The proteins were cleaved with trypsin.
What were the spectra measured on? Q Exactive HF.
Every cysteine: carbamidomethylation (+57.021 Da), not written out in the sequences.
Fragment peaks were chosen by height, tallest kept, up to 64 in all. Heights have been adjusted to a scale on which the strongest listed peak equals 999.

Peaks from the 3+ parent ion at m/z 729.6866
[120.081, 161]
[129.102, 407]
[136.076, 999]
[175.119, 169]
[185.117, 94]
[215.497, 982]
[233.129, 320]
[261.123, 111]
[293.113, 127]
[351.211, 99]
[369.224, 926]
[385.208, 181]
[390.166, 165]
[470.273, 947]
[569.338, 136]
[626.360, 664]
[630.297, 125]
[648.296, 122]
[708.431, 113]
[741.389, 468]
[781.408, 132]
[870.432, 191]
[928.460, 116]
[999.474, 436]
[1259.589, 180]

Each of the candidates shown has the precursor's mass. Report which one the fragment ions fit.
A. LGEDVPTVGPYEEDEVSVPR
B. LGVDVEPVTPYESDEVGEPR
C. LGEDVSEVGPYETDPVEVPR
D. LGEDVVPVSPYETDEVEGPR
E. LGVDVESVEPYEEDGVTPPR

LGVDVESVEPYEEDGVTPPR, choice E. Matched b and y fragment ions: 1 for A, 2 for B, 1 for C, 1 for D and 13 for E.

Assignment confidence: near certain, 99%
Assignments: 136.076 -> Imm-Y, 175.119 -> y1, 185.117 -> y3^2+, 233.129 -> int PY-CO, 261.123 -> int PY, 293.113 -> int YE, 351.211 -> y3-H2O, 369.224 -> y3, 385.208 -> b4, 390.166 -> int EPY, 470.273 -> y4, 569.338 -> y5, 626.360 -> y6, 630.297 -> y11^2+, 741.389 -> y7, 781.408 -> b8-H2O, 870.432 -> y8, 928.460 -> b9, 999.474 -> y9, 1259.589 -> y11